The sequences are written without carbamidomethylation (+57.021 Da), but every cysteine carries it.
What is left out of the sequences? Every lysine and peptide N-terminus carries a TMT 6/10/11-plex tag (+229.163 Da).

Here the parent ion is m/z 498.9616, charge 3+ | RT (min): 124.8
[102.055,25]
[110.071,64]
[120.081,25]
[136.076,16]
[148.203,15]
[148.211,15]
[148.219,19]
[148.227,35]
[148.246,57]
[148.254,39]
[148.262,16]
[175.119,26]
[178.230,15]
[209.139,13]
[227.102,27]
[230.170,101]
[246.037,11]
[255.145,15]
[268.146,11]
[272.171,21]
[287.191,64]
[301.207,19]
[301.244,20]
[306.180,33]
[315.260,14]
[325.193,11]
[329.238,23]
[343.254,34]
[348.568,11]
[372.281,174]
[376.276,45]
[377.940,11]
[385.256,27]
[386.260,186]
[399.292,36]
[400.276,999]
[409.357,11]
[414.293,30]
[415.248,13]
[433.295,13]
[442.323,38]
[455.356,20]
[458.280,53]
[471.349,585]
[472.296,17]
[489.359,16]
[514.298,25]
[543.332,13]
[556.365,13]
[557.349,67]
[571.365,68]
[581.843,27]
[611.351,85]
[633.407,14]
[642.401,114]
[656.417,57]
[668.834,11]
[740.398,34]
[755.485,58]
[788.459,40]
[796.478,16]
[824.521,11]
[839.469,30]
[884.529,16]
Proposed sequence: LVEALEPELPR
Certainty: confident, 99%
Modified residues: only the fixed ones | Molecular formula: C65[13C]4H116N15[15N]O20 | Theoretical neutral mass: 1493.8656 Da | Precursor mass error: -1.8 ppm | From protein: Selenoprotein O (SELENOO, A0ABI7ZX50) | Position in protein: 398-408
Marked peaks: b4 at 642.401, tag ion at 230.170, y5 at 611.351, b3 at 571.365, b5 at 755.485, b2 at 442.323, y6 at 740.398, b1 at 343.254, y5(2+) at 306.180, y3 at 385.256, y1 at 175.119, y4 at 514.298, imm(E) at 102.055, y2 at 272.171, b6 at 884.529, y2-17 at 255.145, a1 at 315.260

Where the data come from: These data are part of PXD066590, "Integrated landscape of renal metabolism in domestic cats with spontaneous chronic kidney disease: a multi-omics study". Sample: Felis catus. Sample conditions: material: kidney medulla. The sample was digested using trypsin. The instrument was Orbitrap Fusion Lumos.